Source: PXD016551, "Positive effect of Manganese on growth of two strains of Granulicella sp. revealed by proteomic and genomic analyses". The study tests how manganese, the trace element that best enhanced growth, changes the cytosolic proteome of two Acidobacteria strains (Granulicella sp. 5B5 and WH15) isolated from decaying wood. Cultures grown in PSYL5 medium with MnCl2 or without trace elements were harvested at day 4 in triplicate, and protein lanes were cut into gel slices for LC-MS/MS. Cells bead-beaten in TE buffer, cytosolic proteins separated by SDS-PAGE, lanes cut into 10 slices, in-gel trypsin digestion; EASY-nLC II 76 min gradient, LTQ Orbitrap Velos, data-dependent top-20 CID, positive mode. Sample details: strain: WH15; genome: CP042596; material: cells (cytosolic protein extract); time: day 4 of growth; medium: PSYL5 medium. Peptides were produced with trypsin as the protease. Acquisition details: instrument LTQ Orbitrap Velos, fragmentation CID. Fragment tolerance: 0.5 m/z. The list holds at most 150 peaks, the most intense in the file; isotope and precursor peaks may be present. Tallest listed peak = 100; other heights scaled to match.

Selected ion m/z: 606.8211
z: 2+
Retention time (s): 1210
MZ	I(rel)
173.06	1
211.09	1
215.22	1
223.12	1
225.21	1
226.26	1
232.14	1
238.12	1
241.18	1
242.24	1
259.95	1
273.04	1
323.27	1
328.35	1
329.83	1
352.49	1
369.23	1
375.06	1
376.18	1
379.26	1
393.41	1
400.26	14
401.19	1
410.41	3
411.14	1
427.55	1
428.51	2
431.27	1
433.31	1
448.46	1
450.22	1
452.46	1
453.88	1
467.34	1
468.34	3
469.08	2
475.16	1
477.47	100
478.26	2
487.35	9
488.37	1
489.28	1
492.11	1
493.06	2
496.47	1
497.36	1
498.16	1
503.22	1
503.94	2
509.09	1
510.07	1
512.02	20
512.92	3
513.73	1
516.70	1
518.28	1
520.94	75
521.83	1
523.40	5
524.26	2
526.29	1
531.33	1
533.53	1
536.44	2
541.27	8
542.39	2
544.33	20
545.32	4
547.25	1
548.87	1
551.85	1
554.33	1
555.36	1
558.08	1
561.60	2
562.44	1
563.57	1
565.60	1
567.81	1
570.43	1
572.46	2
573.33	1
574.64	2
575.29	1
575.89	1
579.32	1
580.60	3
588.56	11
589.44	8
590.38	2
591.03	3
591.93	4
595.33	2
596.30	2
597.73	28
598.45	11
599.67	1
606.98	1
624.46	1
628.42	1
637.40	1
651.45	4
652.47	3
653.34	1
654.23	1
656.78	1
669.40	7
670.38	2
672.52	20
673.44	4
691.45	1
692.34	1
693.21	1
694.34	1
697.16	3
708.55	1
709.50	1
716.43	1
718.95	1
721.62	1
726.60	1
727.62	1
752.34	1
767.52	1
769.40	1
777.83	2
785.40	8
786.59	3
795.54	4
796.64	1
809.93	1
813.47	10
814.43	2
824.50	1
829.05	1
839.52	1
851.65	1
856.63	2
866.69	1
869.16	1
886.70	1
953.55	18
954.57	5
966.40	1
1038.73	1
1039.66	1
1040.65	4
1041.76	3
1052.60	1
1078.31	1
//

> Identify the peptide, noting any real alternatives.
  TASPALQGSPQR | 0.99

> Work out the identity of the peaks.
y9²⁺ = 477.47 | y10²⁺ = 520.94 | precursor-H2O²⁺ = 597.73 | y10-H2O²⁺ = 512.02 | y5 = 544.33 | y6 = 672.52 | y9 = 953.55 | y3 = 400.26 | b9 = 813.47 | y4 = 487.35 | b6 = 541.27 | b7 = 669.40 | y9 13C = 954.57 | b6-H2O = 523.40 | y5 13C = 545.32 | y10 = 1040.65 | b9-H2O = 795.54 | y6 13C = 673.44 | b7-H2O = 651.45 | y10 13C = 1041.76 | y9-H2O²⁺ = 468.34 | b9 13C = 814.43 | b6-H2O 13C = 524.26 | b6 13C = 542.39 | b7 13C = 670.38 | y4 13C = 488.37 | y3 13C = 401.19 | b9-H2O 13C = 796.64